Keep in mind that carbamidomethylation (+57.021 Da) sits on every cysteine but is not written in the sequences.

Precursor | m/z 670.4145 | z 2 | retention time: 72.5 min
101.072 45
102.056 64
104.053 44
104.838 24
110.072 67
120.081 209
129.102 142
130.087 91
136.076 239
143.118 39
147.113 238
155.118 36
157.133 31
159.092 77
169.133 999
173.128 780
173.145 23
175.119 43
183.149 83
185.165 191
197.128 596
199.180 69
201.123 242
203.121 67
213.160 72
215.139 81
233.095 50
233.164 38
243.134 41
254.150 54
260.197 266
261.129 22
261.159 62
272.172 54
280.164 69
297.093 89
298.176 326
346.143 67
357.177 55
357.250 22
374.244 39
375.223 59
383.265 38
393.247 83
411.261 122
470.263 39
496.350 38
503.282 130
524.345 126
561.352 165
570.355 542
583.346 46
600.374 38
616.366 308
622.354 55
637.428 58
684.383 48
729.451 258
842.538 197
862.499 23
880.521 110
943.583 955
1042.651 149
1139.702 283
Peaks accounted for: {"y1 +K": 147.11, "y2 +I": 260.20, "y3 +D": 375.22, "y4 +Q": 503.28, "y5 +L": 616.37, "y6 +L": 729.45, "y7 +L": 842.54, "y8 +T": 943.58, "y9 +V": 1042.65, "y10 +P": 1139.70, "y10++": 570.36, "b2 +SI": 201.12, "b3 +P": 298.18, "y1-H2O": 129.10, "y1-NH3": 130.09, "y10-H2O++": 561.35, "b3-H2O": 280.16, "a2": 173.13, "internal-PV-CO": 169.13, "internal-PV": 197.13, "internal-TL": 215.14, "internal-LQD": 357.18, "internal-IPVT": 411.26, "internal-LLQD": 470.26, "internal-PVTLL": 524.35, "internal-PVTLLL": 637.43, "immonium Q": 101.07}
Rank 1: SIPVTLLLQDIK
P(correct): 99%
Lower-ranked matches: none close
Mods: none
Formula: C62H110N14O18
Cleavages seen: 10 of 11
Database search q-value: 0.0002
Protein match: 116 kDa U5 small nuclear ribonucleoprotein component (PSYICH_LOCUS14224, A0A9P0DBP5)
Protein's organism: Psylliodes chrysocephalus
Measured neutral mass: 1338.814 Da

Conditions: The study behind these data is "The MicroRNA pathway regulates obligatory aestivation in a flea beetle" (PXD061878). The sample derives from Psylliodes chrysocephalus. Recorded for this sample: material: whole body, adult females (pool of 4). Proteins were digested with trypsin. Peptides were fragmented with HCD and the spectra were recorded on Q Exactive.